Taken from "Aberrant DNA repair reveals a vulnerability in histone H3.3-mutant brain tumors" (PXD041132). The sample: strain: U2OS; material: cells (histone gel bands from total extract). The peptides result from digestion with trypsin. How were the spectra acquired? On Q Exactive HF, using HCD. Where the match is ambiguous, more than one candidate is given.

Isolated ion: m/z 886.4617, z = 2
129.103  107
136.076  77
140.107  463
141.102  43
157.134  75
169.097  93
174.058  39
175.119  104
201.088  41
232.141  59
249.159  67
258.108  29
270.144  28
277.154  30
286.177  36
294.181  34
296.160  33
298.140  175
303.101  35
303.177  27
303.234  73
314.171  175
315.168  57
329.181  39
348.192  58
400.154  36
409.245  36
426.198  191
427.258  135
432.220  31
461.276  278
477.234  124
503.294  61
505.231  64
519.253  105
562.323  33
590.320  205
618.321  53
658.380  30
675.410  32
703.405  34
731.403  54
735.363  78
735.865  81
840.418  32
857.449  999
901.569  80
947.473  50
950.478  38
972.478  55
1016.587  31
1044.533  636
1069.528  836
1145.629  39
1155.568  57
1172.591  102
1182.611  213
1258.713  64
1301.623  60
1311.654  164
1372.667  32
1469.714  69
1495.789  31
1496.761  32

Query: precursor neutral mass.
Applying (m/z − 1.00728) × 2 yields 1770.909 Da.

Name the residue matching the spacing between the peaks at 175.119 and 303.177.
The match is glutamine (Q): gap 128.058, residue mass 128.059.

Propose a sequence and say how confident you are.
LYK[Propionyl]ELPDPQESIQR
Probability correct: 0.90

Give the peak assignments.
Imm-Y	136.076
y1	175.119
a2	249.159
int(QE)	258.108
b2	277.154
int(K[Propionyl]E-CO)	286.177
int(K[Propionyl]E-H2O)	296.160
y2	303.177
int(K[Propionyl]E)	314.171
int(SIQ)	329.181
int(YK[Propionyl])	348.192
int(K[Propionyl]EL-H2O)	409.245
int(K[Propionyl]EL)	427.258
b3	461.276
int(YK[Propionyl]E)	477.234
y4	503.294
a4	562.323
b4	590.320
a5	675.410
b5	703.405
y7-NH3	840.418
y7	857.449
y8	972.478
y9	1069.528
y10	1182.611
y11	1311.654
y12	1495.789

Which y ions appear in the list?
y1, y2, y4, y7, y8, y9, y10, y11 and y12.

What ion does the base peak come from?
Assignment for m/z 857.449: y7, i.e. the last 7 residues (PQESIQR), charge 1+.

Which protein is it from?
Serotransferrin (TF, Q29443, Bos taurus), residues 153 to 166.